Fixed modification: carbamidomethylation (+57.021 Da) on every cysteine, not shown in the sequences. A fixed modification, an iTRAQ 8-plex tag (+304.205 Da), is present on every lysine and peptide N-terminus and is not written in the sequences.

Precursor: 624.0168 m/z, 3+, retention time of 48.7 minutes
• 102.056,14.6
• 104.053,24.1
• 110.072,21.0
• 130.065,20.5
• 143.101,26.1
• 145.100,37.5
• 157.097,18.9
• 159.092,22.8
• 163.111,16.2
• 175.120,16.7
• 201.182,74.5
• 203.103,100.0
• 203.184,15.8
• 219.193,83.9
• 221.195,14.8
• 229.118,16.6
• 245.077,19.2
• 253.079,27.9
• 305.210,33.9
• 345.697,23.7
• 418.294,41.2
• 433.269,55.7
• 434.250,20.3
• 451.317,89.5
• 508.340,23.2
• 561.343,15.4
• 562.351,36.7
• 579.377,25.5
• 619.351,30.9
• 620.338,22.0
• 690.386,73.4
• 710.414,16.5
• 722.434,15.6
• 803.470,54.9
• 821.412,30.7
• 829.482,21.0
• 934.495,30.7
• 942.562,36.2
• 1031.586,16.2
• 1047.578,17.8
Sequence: QWALLDEMQK
Posterior probability: 0.99
Modifications: only the fixed ones
Elemental formula: C70[13C]14H136N20[15N]2O23S
Calculated monoisotopic mass: 1869.0280 Da
Mass error: +0.3 ppm
Matched intensity: 38%
Backbone bonds with an ion: 8 of 9
Protein: Protein FAM98A (C7M84_002985, A0A423TPC9)
Residues: 199-208
Stretches of unproven order: L5-D6
Marked peaks: 102.056 is immonium E, 104.053 is immonium M, 159.092 is immonium W, 305.210 is intact tag, 433.269 is b1+, 451.317 is y1+, 562.351 is y2-NH3+, 579.377 is y2+, 619.351 is b2+, 690.386 is b3+, 710.414 is y3+, 803.470 is b4+, 1031.586 is b6+

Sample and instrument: Species of origin: Penaeus vannamei. Sample details: material: hepatopancreas; treatment: white spot syndrome virus infection; time: 12 h post infection. The protein sample was treated with trypsin for digestion. Source instrument: Q Exactive HF.